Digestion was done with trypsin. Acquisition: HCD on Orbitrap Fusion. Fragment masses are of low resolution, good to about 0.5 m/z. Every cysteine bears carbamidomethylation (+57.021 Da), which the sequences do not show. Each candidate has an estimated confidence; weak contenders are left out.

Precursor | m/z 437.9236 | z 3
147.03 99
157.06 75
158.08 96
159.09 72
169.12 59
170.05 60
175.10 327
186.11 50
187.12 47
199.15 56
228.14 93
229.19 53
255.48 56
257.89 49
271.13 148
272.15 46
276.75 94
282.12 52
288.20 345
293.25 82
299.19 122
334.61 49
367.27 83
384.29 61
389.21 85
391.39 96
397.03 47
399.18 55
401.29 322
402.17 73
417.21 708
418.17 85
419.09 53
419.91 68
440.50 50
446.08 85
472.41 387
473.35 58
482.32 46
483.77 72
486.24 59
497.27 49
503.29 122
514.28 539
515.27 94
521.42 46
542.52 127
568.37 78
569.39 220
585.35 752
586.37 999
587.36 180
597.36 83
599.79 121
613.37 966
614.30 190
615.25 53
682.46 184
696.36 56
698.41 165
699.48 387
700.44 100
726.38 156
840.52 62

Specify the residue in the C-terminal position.
It is arginine (R).

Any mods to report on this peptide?
Negative.

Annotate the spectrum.
158.08 is y1-NH3+, 175.10 is y1+, 271.13 is b2-NH3+ or y2-NH3+, 288.20 is y2+ or b2+, 384.29 is y3-NH3+, 389.21 is a3+, 399.18 is b3-H2O+, 401.29 is y3+, 402.17 is y3+ iso1, 417.21 is b3+, 418.17 is b3+ iso1, 472.41 is y4+, 473.35 is y4+ iso1, 486.24 is a4+, 497.27 is b4-NH3+, 514.28 is b4+, 515.27 is b4+ iso1, 586.37 is y5+, 587.36 is y5+ iso1, 613.37 is b5+, 614.30 is b5+ iso1, 682.46 is y6-NH3+, 699.48 is y6+, 700.44 is y6+ iso1, 726.38 is b6+, 840.52 is b7+

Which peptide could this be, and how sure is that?
  RMEPVLNALLR	0.99

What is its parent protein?
DsbA family protein (HKX05_19330, A0A7Y7QZE5, Sphingomonas sanguinis), residues 67 to 77.

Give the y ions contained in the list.
y1, y3, y4, y5 and y6.